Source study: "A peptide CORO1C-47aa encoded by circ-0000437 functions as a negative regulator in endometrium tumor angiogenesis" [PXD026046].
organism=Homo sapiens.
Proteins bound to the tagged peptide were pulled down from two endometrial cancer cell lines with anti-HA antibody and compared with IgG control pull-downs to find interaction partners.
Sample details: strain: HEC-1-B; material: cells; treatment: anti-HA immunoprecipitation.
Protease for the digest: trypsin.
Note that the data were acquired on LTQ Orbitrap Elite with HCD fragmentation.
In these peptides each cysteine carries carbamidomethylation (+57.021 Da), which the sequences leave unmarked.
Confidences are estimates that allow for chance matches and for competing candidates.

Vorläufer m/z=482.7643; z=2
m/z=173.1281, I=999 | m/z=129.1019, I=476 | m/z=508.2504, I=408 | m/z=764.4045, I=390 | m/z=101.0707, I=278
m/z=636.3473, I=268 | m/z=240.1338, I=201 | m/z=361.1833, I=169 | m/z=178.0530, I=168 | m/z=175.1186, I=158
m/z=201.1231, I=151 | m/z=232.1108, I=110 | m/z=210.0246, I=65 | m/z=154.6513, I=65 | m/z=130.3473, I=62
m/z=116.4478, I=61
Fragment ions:
175.1186 y1
361.1833 y3
508.2504 y4
636.3473 y5
764.4045 y6
201.1231 b2
173.1281 a2
101.0707 immonium Q
Ranking:
1. SLQKFGER (tentative)
2. SIQKFGER (tentative)
Observed mass: 963.514 Da